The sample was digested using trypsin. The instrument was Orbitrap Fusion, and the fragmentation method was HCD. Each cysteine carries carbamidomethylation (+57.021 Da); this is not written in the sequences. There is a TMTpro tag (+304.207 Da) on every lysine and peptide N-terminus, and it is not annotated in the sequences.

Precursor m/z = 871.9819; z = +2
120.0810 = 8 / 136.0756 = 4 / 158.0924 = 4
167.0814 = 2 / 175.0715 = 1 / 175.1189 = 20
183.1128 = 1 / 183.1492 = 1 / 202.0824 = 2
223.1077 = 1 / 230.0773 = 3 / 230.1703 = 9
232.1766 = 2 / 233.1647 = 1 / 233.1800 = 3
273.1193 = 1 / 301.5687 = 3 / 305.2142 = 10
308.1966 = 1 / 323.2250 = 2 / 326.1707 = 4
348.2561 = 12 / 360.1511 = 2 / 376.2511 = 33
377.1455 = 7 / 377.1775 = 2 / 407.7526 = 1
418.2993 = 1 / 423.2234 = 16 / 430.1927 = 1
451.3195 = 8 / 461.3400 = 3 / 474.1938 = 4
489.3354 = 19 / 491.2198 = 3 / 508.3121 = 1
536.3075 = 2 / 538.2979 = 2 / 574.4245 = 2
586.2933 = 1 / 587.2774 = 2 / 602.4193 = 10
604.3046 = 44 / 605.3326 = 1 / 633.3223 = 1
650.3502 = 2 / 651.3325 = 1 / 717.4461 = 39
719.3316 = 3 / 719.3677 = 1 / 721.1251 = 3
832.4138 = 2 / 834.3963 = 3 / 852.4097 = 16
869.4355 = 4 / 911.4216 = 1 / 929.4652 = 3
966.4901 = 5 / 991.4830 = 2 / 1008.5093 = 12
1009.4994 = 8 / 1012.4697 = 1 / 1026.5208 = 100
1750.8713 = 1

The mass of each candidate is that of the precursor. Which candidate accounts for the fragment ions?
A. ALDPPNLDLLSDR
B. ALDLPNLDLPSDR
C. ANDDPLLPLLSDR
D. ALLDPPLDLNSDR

Candidate D, ALLDPPLDLNSDR.

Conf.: confident
Interpreted peaks:
y1-17: 158.0924
y1: 175.1189
internal NS: 202.0824
y2-17: 273.1193
cleaved tag: 305.2142
internal PPL: 308.1966
internal LDP: 326.1707
a1: 348.2561
y3-17: 360.1511
b1: 376.2511
y3: 377.1775
internal LDPP: 423.2234
internal DLNS: 430.1927
a2: 461.3400
y4-17: 474.1938
b2: 489.3354
y4: 491.2198
internal PPLDL: 536.3075
a3: 574.4245
y5-18: 586.2933
y5-17: 587.2774
b3: 602.4193
y5: 604.3046
internal PPLDLN: 650.3502
b4: 717.4461
y6: 719.3316
y7: 832.4138
y8: 929.4652
y9-18: 1008.5093
y9-17: 1009.4994
y9: 1026.5208